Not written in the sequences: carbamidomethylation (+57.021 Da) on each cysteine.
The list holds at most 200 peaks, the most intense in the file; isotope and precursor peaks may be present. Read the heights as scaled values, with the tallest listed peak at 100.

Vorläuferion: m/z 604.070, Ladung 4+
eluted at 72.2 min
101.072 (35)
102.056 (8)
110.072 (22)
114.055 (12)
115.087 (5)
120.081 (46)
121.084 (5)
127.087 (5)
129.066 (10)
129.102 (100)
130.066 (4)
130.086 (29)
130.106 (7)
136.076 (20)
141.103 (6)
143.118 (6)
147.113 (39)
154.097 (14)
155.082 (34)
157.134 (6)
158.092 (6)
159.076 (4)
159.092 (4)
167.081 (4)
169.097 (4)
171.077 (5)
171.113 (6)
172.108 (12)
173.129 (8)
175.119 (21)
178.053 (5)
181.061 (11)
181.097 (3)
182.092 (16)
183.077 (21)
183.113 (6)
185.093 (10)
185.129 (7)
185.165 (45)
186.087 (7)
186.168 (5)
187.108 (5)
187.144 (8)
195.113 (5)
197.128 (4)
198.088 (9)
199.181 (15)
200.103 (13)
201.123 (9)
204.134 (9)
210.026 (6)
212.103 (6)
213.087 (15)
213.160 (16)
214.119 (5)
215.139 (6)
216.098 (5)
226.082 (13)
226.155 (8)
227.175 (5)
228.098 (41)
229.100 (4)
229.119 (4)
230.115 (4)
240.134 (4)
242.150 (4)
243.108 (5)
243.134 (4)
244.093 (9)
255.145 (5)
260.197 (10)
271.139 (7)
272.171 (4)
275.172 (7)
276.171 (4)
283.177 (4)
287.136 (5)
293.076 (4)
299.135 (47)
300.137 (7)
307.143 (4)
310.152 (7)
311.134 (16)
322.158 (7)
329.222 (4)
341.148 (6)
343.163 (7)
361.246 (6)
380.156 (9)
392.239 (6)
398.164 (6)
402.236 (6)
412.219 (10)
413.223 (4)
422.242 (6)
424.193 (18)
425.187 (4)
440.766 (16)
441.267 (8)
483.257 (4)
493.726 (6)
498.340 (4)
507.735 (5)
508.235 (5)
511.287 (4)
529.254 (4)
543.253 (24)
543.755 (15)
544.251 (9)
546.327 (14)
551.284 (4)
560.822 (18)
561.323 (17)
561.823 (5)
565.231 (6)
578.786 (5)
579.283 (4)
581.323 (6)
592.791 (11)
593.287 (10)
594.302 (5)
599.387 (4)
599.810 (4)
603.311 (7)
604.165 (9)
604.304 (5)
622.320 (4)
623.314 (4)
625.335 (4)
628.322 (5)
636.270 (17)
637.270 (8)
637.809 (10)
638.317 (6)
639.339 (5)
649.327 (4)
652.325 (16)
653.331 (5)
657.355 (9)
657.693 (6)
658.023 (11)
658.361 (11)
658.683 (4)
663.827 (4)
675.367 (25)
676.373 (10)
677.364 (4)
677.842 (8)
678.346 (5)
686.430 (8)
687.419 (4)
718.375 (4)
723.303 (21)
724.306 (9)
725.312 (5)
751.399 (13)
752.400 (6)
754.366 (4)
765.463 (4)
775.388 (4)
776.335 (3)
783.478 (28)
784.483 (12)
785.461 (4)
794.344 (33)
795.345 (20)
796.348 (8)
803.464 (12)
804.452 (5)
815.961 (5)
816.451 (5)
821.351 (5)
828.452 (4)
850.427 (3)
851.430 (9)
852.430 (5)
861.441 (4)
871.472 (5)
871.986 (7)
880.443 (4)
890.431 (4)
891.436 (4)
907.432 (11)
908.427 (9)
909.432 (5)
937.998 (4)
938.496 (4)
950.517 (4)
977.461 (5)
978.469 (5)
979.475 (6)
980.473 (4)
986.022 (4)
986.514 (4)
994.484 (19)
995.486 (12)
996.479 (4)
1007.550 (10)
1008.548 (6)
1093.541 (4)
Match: QAQNPDQGPKLDLGFKEGQTIK picked at isotope +1 - 0.90
Mods: none
Backbone bonds with an ion: 11 of 21
From protein: Adaptin ear-binding coat-associated protein 2 (NECAP2, Q9NVZ3)
Residues: 138-159
Observed mass: 2412.251 Da (M+1 peak)
Assigned peaks: 101.072 [a1], 102.056 [Imm-E], 120.081 [Imm-F], 121.084 [Imm-F M+1], 129.102 [y1-H2O], 130.086 [y1-NH3], 130.106 [y1-H2O M+1], 147.113 [y1], 172.108 [a2], 182.092 [b2-H2O], 183.077 [b2-NH3], 200.103 [b2], 260.197 [y2], 283.177 [int GPK], 287.136 [int GQT], 310.152 [b3-H2O], 311.134 [b3-NH3], 341.148 [int PDQ], 361.246 [y3], 402.236 [y7++], 424.193 [b4-H2O], 546.327 [y5], 560.822 [y10++], 561.323 [y10++ M+1], 561.823 [y10++ M+2], 623.314 [int PDQGPK], 625.335 [y17+++], 636.270 [b6-H2O], 637.270 [b6-H2O M+1], 637.809 [b12-H2O++], 657.355 [y6-H2O], 658.361 [y6-H2O M+1], 675.367 [y6], 676.373 [y6 M+1], 803.464 [y7], 815.961 [y15++], 821.351 [b8-H2O], 871.472 [y16-NH3++], 1007.550 [y9], 1008.548 [y9 M+1]

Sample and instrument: Species sampled: Homo sapiens. Sample details: material: peripheral blood mononuclear cells; treatment: inflammatory stimulation; extract: cytoplasmic protein fraction; method: Q Exactive, shotgun LC-MS/MS. Proteins were subjected to digestion with trypsin. Fragmentation | HCD.